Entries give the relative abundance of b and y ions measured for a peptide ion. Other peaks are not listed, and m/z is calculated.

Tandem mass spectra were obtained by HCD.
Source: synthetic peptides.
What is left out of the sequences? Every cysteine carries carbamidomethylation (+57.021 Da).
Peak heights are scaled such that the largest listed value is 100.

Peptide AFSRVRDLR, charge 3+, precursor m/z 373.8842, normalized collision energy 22
175.12  4.00 [y1]
219.11  5.00 [b2]
288.20  56.98 [y2]
329.70  3.00 [y5 2+]
359.21  7.00 [b6 2+]
403.23  3.00 [y3]
416.72  100.00 [b7 2+]
451.27  7.00 [y7 2+]
473.27  2.00 [b8 2+]
524.80  3.00 [y8 2+]

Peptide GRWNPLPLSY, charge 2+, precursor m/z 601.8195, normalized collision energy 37
182.08  52.98 [y1]
214.13  8.00 [b2]
269.11  52.98 [y2]
306.16  24.00 [b5 2+]
362.70  8.00 [b6 2+]
382.20  4.00 [y3]
400.21  4.00 [b3]
411.22  7.00 [b7 2+]
479.25  23.00 [y4]
514.25  98.00 [b4]
611.30  27.00 [b5]
724.39  100.00 [b6]
821.44  4.00 [b7]
934.53  18.99 [b8]
1021.56  6.00 [b9]

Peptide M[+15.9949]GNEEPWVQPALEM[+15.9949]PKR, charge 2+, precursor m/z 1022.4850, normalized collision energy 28
175.12  8.00 [y1]
205.06  14.00 [b2]
319.11  11.00 [b3]
400.27  13.00 [y3]
448.15  15.00 [b4]
547.30  9.00 [y4]
577.19  37.01 [b5]
676.34  10.00 [y5]
734.39  42.99 [y12 2+]
957.52  100.00 [y8]
959.39  26.00 [b8]
1085.58  49.00 [y9]
1087.45  20.00 [b9]
1184.65  18.99 [y10]
1370.72  9.00 [y11]
1467.78  96.00 [y12]

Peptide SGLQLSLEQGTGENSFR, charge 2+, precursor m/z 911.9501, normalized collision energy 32
145.06  3.00 [b2]
175.12  15.00 [y1]
258.14  46.00 [b3]
322.19  7.00 [y2]
386.20  48.00 [b4]
409.22  10.00 [y3]
499.29  18.99 [b5]
523.26  23.00 [y4]
586.32  9.00 [b6]
652.30  6.00 [y5]
699.40  3.00 [b7]
709.33  25.00 [y6]
810.37  15.00 [y7]
828.45  4.00 [b8]
867.40  70.02 [y8]
995.45  54.98 [y9]
1013.53  2.00 [b10]
1124.50  73.00 [y10]
1237.58  46.00 [y11]
1324.61  100.00 [y12]
1437.70  43.99 [y13]
1565.76  4.00 [y14]

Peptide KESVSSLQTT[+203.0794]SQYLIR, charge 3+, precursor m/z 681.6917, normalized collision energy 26
175.12  45.00 [y1]
258.14  15.00 [b2]
288.20  39.99 [y2]
401.29  20.00 [y3]
444.25  38.99 [b4]
480.75  16.00 [b9 2+]
531.28  47.00 [b5]
564.35  58.01 [y4]
618.31  35.01 [b6]
692.41  21.00 [y5]
713.38  14.00 [y10 2+]
731.39  83.98 [b7]
779.44  100.00 [y6]
859.45  45.00 [b8]
960.50  35.01 [b9]

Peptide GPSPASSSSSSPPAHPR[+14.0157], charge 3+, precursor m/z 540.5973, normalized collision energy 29
155.08  28.00 [b2]
242.11  23.00 [b3]
286.19  12.00 [y2]
296.17  9.00 [y5 2+]
344.70  100.00 [y6 2+]
388.21  3.00 [y7 2+]
410.20  3.00 [b5]
423.25  4.00 [y3]
431.73  2.00 [y8 2+]
475.25  3.00 [y9 2+]
494.28  4.00 [y4]
518.76  4.00 [y10 2+]
562.28  5.00 [y11 2+]
591.34  54.98 [y5]
605.79  24.00 [y12 2+]
641.31  15.00 [y13 2+]
688.39  68.99 [y6]
689.84  83.01 [y14 2+]
733.36  39.99 [y15 2+]
775.42  11.00 [y7]
862.45  9.00 [y8]
932.40  4.00 [b11]
949.48  5.00 [y9]
1036.52  3.00 [y10]
1210.58  3.00 [y12]

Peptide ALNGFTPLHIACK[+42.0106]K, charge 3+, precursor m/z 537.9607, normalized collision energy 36
147.11  17.00 [y1]
185.13  54.98 [b2]
299.17  6.00 [b3]
317.22  35.01 [y2]
399.72  56.01 [y6 2+]
456.26  10.00 [y7 2+]
477.25  39.99 [y3]
504.79  75.98 [y8 2+]
548.29  100.00 [y4]
555.31  32.01 [y9 2+]
657.36  12.00 [y11 2+]
661.37  66.99 [y5]
714.38  3.00 [y12 2+]
798.43  73.00 [y6]
911.51  20.00 [y7]
1008.57  99.02 [y8]
1109.61  16.00 [y9]

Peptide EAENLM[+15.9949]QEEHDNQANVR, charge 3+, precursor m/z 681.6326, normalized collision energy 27
175.12  4.00 [y1]
201.09  13.00 [b2]
274.19  2.00 [y2]
330.13  4.00 [b3]
388.23  4.00 [y3]
444.17  2.00 [b4]
459.27  9.00 [y4]
477.23  8.00 [y8 2+]
541.75  11.00 [y9 2+]
557.26  3.00 [b5]
587.33  4.00 [y5]
606.27  18.99 [y10 2+]
670.30  49.00 [y11 2+]
701.37  8.00 [y6]
704.29  2.00 [b6]
743.82  100.00 [y12 2+]
800.36  41.99 [y13 2+]
816.40  8.00 [y7]
857.38  38.99 [y14 2+]
921.91  25.00 [y15 2+]
953.45  6.00 [y8]
957.42  3.00 [y16 2+]
1082.50  3.00 [y9]
1211.54  2.00 [y10]

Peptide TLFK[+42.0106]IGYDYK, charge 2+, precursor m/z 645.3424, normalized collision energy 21
147.11  5.00 [y1]
215.14  37.01 [b2]
310.18  15.00 [y2]
362.21  9.00 [b3]
425.20  8.00 [y3]
464.74  1.00 [y7 2+]
532.31  26.00 [b4]
538.28  100.00 [y8 2+]
588.27  8.00 [y4]
594.82  7.00 [y9 2+]
702.42  4.00 [b6]
758.37  38.99 [y6]
865.48  3.00 [b7]
928.48  25.00 [y7]
980.51  6.00 [b8]
1075.55  58.98 [y8]
1143.57  3.00 [b9]

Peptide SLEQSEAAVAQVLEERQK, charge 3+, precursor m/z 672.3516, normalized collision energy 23
201.12  50.00 [b2]
330.17  18.01 [b3]
431.27  1.00 [y3]
458.22  9.00 [b4]
545.26  4.00 [b5]
550.81  5.00 [y9 2+]
560.32  1.00 [y4]
635.86  17.00 [y11 2+]
671.38  32.01 [y12 2+]
674.30  1.00 [b6]
689.36  1.00 [y5]
735.90  28.00 [y13 2+]
779.42  79.00 [y14 2+]
802.44  2.00 [y6]
843.44  64.99 [y15 2+]
901.51  1.00 [y7]
907.97  100.00 [y16 2+]
1100.61  1.00 [y9]

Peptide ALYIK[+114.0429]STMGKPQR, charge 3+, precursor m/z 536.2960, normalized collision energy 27
175.12  2.00 [y1]
185.13  14.00 [b2]
293.18  1.00 [y5 2+]
348.19  7.00 [b3]
358.70  1.00 [y6 2+]
400.23  14.00 [y3]
409.22  1.00 [y7 2+]
452.74  7.00 [y8 2+]
528.33  1.00 [y4]
573.81  43.99 [y9 2+]
585.35  6.00 [y5]
630.35  39.99 [y10 2+]
711.88  100.00 [y11 2+]
716.39  5.00 [y6]
768.42  5.00 [y12 2+]
817.43  3.00 [y7]
904.47  10.00 [y8]
1146.60  2.00 [y9]